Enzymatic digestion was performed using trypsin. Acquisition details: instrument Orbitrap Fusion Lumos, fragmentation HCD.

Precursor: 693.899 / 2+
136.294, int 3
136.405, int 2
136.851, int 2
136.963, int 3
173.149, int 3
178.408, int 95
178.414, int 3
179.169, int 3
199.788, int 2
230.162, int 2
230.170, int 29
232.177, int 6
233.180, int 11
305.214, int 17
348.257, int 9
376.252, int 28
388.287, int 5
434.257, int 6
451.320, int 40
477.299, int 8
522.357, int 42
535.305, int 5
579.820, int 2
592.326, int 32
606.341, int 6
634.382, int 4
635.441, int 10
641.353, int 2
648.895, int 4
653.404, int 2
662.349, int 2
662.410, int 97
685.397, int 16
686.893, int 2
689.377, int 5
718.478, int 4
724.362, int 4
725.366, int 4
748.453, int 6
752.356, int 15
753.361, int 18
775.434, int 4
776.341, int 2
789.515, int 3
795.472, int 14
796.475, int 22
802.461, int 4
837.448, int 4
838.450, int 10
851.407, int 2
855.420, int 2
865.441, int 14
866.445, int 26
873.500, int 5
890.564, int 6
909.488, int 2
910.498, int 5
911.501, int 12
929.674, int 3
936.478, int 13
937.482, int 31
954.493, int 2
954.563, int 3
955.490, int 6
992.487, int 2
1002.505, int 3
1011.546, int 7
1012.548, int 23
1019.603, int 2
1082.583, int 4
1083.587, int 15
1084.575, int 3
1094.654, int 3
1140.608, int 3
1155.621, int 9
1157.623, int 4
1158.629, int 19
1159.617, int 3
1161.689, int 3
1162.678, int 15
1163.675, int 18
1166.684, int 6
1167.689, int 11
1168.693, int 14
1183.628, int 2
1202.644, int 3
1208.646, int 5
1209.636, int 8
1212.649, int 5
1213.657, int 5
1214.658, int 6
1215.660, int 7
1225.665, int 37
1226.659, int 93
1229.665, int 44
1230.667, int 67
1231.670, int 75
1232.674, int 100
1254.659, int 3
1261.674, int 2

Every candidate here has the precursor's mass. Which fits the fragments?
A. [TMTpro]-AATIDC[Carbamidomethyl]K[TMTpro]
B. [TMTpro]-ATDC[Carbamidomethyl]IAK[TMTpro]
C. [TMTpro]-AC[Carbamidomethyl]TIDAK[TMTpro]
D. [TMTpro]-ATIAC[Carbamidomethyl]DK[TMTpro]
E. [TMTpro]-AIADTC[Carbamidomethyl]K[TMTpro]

B - [TMTpro]-ATDC[Carbamidomethyl]IAK[TMTpro].

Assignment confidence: 99%
Fragment ions:
522.357,y2
451.320,y1
592.326,b3
376.252,b1
305.214,cleaved tag
752.356,b4
865.441,b5
795.472,y4
936.478,b6
635.441,y3
348.257,a1
477.299,b2
1011.546,y6
910.498,y5
837.448,a5
724.362,a4